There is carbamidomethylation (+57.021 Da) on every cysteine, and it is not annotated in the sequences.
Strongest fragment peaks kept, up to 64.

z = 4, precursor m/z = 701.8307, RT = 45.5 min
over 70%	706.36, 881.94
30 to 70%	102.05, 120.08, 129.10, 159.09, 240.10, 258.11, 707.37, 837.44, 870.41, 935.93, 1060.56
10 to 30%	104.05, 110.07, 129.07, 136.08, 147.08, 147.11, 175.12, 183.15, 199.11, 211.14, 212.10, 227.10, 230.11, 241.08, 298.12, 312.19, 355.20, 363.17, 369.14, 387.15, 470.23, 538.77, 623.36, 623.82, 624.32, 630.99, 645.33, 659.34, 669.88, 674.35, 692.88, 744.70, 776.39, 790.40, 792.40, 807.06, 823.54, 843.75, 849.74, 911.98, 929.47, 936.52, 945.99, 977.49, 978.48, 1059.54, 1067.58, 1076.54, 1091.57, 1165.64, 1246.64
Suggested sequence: EQEWDPEKPNAYAGIFHFHFWR
Conf.: near certain
Monoisotopic mass: 2803.2932 Da; Matched intensity: 57%; Bonds covered: 14 of 21; Protein's organism: Homo sapiens
Assignments: 102.05: a1, 110.07: imm(H), 120.08: imm(F), 129.07: internal AG, 136.08: imm(Y), 159.09: imm(W), 175.12: y1, 199.11: internal PE-CO, 212.10: internal PN, 227.10: internal PE, 230.11: a2, 240.10: b2-H2O, 241.08: b2-NH3, 258.11: b2, 355.20: internal PEK, 363.17: internal AYAG, 369.14: b3-H2O, 387.15: b3, 538.77: y7++, 623.82: y9++, 624.32: y9++ isotope, 630.99: y15+++, 645.33: y4, 659.34: y10++, 706.36: y17+++, 744.70: y18+++, 776.39: y12++, 792.40: y5, 849.74: y20+++, 881.94: y14++, 929.47: y6, 945.99: y15++, 1076.54: y7, 1246.64: y9

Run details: Sampled organism(s): Homo sapiens. The proteins had been digested by trypsin. Fragmented using HCD.